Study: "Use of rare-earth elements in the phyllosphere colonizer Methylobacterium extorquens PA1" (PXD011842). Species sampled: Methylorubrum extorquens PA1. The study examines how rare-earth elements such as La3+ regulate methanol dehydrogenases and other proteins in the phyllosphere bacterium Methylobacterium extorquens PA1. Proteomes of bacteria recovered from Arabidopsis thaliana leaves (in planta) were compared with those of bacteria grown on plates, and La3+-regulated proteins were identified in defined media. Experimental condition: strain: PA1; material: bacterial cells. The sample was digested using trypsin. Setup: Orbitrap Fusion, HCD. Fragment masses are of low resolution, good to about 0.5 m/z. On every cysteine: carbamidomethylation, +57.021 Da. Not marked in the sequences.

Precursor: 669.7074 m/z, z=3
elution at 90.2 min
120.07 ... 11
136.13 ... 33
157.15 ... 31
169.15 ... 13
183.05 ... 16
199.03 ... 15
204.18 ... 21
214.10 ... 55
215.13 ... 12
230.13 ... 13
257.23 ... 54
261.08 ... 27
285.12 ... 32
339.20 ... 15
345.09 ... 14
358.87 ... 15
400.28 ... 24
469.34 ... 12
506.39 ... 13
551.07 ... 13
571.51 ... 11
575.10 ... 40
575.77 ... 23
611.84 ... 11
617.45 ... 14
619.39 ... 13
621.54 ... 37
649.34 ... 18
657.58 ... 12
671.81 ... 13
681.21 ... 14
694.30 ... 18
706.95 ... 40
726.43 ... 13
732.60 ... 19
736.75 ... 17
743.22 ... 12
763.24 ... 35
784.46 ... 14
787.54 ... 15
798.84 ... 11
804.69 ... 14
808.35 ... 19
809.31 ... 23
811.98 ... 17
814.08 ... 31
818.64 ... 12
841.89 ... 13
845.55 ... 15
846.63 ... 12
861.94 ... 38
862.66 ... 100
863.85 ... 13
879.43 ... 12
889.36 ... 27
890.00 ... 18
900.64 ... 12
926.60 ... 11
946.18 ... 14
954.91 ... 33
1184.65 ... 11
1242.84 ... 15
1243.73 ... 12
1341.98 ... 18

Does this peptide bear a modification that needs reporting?
Modifications to report: none.

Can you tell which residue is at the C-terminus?
K, lysine.

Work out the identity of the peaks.
b(3) at 214.10 | a(4) at 257.23 | y(18) 3+ at 575.10 | y(18) 2+ at 861.94 | y(13) 2+ at 621.54 | y(16) 2+ at 763.24 | y(21) 2+ at 954.91 | b(4) at 285.12 | b(2) at 157.15 | y(3) at 261.08 | y(2) at 204.18 | y(8) at 732.60 | b(8)-H2O at 649.34 | y(9) at 845.55 | y(17)-H2O 2+ at 804.69 | y(7) at 619.39 | y(12) at 1184.65

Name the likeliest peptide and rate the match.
{"VGGAPTLAVGMAHIISSAIGGK": 0.99}